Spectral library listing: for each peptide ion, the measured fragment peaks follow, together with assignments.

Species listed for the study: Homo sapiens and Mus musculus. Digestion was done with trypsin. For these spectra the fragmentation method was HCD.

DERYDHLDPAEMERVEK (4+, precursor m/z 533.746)
110.071 650 imm. H
129.102 384 y1-H2O
130.086 286 y1-NH3
136.076 329 imm. Y
141.102 561
147.113 376 y1
169.097 387
171.114 127
175.119 149
246.157 186
329.194 165
390.682 116
391.183 170
394.669 527
396.208 133 y6^2
405.211 130
408.668 479 b6^2
432.225 146
441.749 120
442.244 139
465.209 247 b7^2
492.258 164
498.788 127
505.240 193
505.496 125
509.260 803
522.721 900 b8^2
529.244 113 precursor-H2O^4
529.501 173 precursor-NH3^4
531.296 110
544.773 704 y9^2
571.254 160 b9^2
579.293 177
602.289 165 y10^2
606.773 176 b10^2
620.824 143
632.336 461
636.309 999
660.354 131
662.963 99
663.843 140
664.335 437
668.971 109
671.294 135 b11^2
679.268 252 b5
705.851 203
714.356 154
714.860 817
715.873 179
719.861 132
735.375 346
736.349 271
745.421 282
746.426 299
763.384 188
791.404 206 y6
816.324 295 b6
867.387 340
882.474 191
883.482 278
920.459 184 y7
942.443 177
991.490 158 y8
1044.434 127 b8
Confidence: 99%

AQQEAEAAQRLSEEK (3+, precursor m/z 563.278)
110.071 143
129.102 999 y1-H2O
130.086 160 y1-NH3
136.075 69
147.113 340 y1
155.081 49
157.133 111
166.049 59
175.119 42
183.076 245 b2-NH3
185.129 51
200.103 343 b2
201.086 59 internal EA
212.140 40
230.114 50 internal QE-CO
230.150 99
240.098 86 internal QE-H2O
258.109 70 internal QE
258.145 88 y2-H2O
260.197 50
276.155 114 y2
347.229 53
453.570 45
462.252 77
462.743 112
485.589 73
485.921 227
490.910 83
516.279 154 y9^2
533.595 118
554.340 48
580.798 124 y10^2
598.288 39
598.789 75
616.318 257 y11^2
671.834 84 y12-H2O^2
679.352 97
679.851 298
680.840 259 y12^2
719.372 51
726.854 44
727.351 69
727.876 208
728.378 705
735.862 244 y13-H2O^2
736.355 474 y13-NH3^2
744.869 362 y13^2
791.879 48
800.384 203 y14-NH3^2
813.447 108
885.442 40
889.472 47 y7
941.505 67
960.513 77 y8
995.491 45
1031.550 89 y9
1032.540 39
1085.515 59
1160.589 70 y10
1196.565 68
1213.586 54
1214.575 43
1231.614 94 y11
1325.594 44
Confidence: 99%

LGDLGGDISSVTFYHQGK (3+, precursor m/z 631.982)
110.071 127 imm. H
120.081 328 imm. F
129.102 183 y1-H2O
130.086 83 y1-NH3
136.075 231 imm. Y
143.118 150 a2
147.113 173 y1
157.097 52
171.113 369 b2
183.113 59 internal IS-H2O
199.181 66
201.123 437 internal IS
204.135 105 y2
229.118 97 internal DL
230.077 215 internal GGD
244.166 104
258.145 68 a3
266.124 60 internal HQ
270.146 59
286.139 999 b3
286.178 61
314.180 68 y3-H2O
315.167 213 y3-NH3
317.109 67
332.193 173 y3
343.160 260 internal GDLG
371.229 142 a4
399.225 55 b4
412.188 54 internal TFY
428.250 122
430.191 106
458.187 88
469.251 313 y4
515.211 80
543.276 51
577.285 124 y10^2
598.285 49
604.352 76
628.292 160 b7
645.328 72
697.324 52
718.347 55
719.850 58 y13^2
720.348 63 y13^2+i
734.316 50
748.365 220 y14^2
779.383 287 y6
792.385 64
796.391 51 y15-NH3^2
805.410 62
862.422 116 y16^2
863.408 63 y7-NH3
880.431 752 y7
890.921 65 y17^2
950.435 73
979.492 233 y8
1066.525 341 y9
1135.544 51 y10-H2O
1153.562 718 y10
1266.641 117 y11
1267.626 52
1382.684 55
1439.714 65
1496.696 70
Confidence: 99%

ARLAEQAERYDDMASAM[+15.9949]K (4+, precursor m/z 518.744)
120.081 28
129.102 97 y1-H2O
130.086 31 y1-NH3
136.076 48 imm. Y
143.118 81
147.112 68 y1
171.112 51
175.119 35
192.640 28
202.082 47
211.119 38 b2-NH3
219.113 39
226.612 27 y4^2
228.146 31 b2
230.150 56 y2-CH4SO
294.148 71 y2
349.146 101
365.185 66 y3
375.166 31
384.273 36 a4
388.220 140 y4-CH4SO
403.161 29
412.268 94 b4
420.186 80
448.248 32
451.208 36
452.216 227 y4
459.256 89 y5-CH4SO
496.247 39
501.244 26
507.754 28
513.312 26 a5
516.290 27
523.252 131 y5
541.309 104 b5
558.337 40
589.283 32
594.279 35
598.403 32
615.353 37
624.799 38
625.295 41
632.371 29
643.812 35 b11-NH3^2
652.324 91 b11^2
661.349 56
669.367 46 b6
670.303 31 y12-CH4SO^2
673.845 63
692.322 46
693.333 41
700.833 44 b12-H2O^2
701.325 113 b12-NH3^2
702.304 61 y12^2
709.836 999 b12^2
722.348 54
723.371 57
733.416 86
744.404 40
750.306 28
761.358 30
766.842 29 b13-NH3^2
775.357 161 b13^2
810.879 29 b14^2
Confidence: 99%